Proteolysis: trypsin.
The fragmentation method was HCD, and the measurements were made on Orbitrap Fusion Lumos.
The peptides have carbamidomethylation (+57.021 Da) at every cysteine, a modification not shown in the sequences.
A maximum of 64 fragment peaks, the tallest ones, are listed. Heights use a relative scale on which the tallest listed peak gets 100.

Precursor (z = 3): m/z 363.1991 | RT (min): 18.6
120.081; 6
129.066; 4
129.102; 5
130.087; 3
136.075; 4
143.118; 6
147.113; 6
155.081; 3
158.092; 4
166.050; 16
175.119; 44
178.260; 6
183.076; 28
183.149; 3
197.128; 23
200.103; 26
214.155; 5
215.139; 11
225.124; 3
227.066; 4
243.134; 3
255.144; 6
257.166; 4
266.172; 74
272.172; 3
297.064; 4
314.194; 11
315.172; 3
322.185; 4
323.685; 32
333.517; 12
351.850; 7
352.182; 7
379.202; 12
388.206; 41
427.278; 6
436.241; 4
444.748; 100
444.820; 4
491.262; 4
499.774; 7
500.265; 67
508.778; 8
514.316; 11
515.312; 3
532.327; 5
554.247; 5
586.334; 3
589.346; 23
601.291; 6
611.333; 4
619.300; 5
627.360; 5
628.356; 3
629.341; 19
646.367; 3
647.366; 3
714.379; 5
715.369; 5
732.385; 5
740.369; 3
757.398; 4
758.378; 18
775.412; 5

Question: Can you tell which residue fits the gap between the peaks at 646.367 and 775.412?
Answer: The separation is 129.045, consistent with glutamate (E) at residue mass 129.043.

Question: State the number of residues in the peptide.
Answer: 9 amino acid residues.

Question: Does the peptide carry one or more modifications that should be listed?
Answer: No, there is none to report.

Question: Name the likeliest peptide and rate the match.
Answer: AQIEDSLRR
How sure: confident
Lower-ranked matches: none found

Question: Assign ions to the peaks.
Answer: 175.119: y_1; 266.172: y_4 2+; 646.367: y_5; 323.685: y_5 2+; 775.412: y_6; 388.206: y_6 2+; 444.748: y_7 2+; 508.778: y_8 2+; 200.103: b_2; 158.092: y_1-NH3; 314.194: y_2-NH3; 427.278: y_3-NH3; 257.166: y_4-H2O 2+; 628.356: y_5-H2O; 629.341: y_5-NH3; 315.172: y_5-NH3 2+; 757.398: y_6-H2O; 758.378: y_6-NH3; 379.202: y_6-H2O 2+; 499.774: y_8-H2O 2+; 500.265: y_8-NH3 2+; 183.076: b_2-NH3; 215.139: internal IE-CO; 225.124: internal IE-H2O; 243.134: internal IE

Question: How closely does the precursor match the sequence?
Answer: We calculate m/z 363.2000, so the error is -2.5 ppm.

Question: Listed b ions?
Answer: b2.